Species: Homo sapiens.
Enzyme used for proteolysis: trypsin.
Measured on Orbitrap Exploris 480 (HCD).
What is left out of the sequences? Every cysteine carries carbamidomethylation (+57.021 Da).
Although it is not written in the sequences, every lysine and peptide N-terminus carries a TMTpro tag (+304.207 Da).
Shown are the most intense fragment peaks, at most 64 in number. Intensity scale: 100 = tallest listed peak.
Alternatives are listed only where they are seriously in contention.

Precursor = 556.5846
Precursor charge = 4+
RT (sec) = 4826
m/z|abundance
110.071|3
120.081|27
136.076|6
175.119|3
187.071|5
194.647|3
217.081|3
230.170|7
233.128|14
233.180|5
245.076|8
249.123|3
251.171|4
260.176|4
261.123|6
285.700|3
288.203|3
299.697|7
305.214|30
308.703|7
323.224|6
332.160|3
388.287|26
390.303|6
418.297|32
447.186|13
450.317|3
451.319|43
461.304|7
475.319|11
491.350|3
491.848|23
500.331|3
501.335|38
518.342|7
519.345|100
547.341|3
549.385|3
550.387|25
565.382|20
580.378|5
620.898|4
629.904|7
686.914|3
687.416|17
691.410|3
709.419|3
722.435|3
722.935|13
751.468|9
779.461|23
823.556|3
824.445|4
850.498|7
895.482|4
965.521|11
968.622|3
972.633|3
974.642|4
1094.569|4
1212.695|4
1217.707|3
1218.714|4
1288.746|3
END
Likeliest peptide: LTPYADEFKVK 99%
Formula: C86[13C]21H170N16[15N]6O27
Monoisotopic mass: 2222.3132 Da
Matched intensity: 77%
Backbone bonds with an ion: 9 of 10
Organism: Homo sapiens
Measured neutral mass: 2222.309 Da
Residues whose order the peaks leave open: P3-Y4
Identified fragments: imm(F) = 120.08, imm(Y) = 136.08, internal-AD = 187.07, internal-DE-CO = 217.08, internal-PY-CO = 233.13, internal-DE = 245.08, internal-PY = 261.12, whole tag = 305.21, internal-PYA = 332.16, a1 = 390.30, b1 = 418.30, internal-PYAD = 447.19, y1 = 451.32, a2 = 491.35, y3++ = 491.85, b2-H2O = 501.34, b2 = 519.35, y2 = 550.39, y4++ = 565.38, internal-FK = 580.38, y5-H2O++ = 620.90, y5++ = 629.90, y6++ = 687.42, internal-EFK-H2O = 691.41, internal-EFK = 709.42, y7++ = 722.94, a4 = 751.47, b4 = 779.46, internal-DEFK = 824.45, b5 = 850.50, b6 = 965.52, b7 = 1094.57